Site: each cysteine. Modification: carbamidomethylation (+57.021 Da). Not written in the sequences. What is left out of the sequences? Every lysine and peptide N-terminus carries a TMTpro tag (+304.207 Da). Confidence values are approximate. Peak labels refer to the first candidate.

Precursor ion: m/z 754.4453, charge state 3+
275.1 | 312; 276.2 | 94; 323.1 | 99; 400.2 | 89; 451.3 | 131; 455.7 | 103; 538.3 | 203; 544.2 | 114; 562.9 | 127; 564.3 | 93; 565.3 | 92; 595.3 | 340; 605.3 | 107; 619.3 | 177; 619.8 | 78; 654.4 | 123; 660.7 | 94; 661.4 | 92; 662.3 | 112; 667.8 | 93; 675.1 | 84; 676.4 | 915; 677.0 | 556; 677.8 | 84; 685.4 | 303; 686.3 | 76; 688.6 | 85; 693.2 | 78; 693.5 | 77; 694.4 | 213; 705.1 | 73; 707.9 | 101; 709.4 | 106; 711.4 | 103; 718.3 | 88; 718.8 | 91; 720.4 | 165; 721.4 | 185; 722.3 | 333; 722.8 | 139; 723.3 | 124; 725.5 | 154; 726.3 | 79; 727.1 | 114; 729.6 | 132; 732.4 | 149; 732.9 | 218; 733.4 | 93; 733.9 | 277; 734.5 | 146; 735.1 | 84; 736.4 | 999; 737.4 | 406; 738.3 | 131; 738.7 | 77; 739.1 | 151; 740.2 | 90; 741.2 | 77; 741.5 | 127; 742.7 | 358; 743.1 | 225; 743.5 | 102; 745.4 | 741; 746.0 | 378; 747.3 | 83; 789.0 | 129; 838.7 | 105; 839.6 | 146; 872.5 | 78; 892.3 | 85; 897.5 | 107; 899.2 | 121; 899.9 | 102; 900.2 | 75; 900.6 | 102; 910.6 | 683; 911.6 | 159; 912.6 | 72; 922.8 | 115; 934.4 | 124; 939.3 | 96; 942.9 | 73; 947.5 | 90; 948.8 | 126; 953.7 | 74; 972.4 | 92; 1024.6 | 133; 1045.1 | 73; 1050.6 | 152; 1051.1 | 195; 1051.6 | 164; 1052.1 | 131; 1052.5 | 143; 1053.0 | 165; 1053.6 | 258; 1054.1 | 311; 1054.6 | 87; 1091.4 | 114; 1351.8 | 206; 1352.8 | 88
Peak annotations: 451.3 [y1] | 538.3 [y2] | 685.4 [y3] | 910.6 [y5] | 1024.6 [y6] | 922.8 [y10²⁺] | 562.9 [b4²⁺] | 619.3 [b5²⁺] | 1351.8 [b6] | 676.4 [b6²⁺] | 789.0 [b8²⁺] | 686.3 [y3 iso1] | 911.6 [y5 iso1] | 1352.8 [b6 iso1]
Best candidate: IKNCLNPQFSK
Certainty: 99%
PTMs: only the fixed ones | Elemental formula: C83[13C]21H172N20[15N]6O26S | Monoisotopic mass: 2260.3183 Da | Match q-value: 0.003 | Source protein: Copine-3 (CPNE3, O75131) | Protein positions: 51-61 | Taxon: Homo sapiens

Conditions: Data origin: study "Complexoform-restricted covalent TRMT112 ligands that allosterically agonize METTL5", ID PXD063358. organism=Homo sapiens. enzyme=trypsin. Acquired with CID fragmentation. The fragment scans are low resolution (about ±0.5 m/z).